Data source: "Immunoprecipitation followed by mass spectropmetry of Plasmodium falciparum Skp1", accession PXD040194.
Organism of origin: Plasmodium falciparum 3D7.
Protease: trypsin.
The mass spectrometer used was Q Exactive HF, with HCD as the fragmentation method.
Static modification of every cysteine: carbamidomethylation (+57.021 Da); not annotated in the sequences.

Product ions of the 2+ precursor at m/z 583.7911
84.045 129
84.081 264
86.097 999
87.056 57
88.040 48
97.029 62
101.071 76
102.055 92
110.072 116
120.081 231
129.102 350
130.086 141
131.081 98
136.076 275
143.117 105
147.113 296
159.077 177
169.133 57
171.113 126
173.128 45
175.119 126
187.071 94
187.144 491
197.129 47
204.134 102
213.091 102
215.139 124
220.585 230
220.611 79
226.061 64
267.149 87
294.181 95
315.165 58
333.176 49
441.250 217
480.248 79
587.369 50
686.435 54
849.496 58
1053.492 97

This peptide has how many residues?
Number of residues: 11.

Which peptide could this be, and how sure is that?
LGSSDNLFEGK
Certainty: 99%

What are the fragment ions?
147.113  y1
204.134  y2
333.176  y3
480.248  y4
1053.492  y10
171.113  b2
129.102  y1-H2O
130.086  y1-NH3
315.165  y3-H2O
143.117  a2
84.045  imm. E-H2O
84.081  imm. K-NH3
86.097  imm. L/I
87.056  imm. N
88.040  imm. D
102.055  imm. E
120.081  imm. F

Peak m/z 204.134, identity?
mz=204.134; ion=y2; description=the last 2 residues (GK), charge 1+

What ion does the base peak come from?
That's imm. L/I at m/z 86.097, in other words the immonium ion of leucine or isoleucine.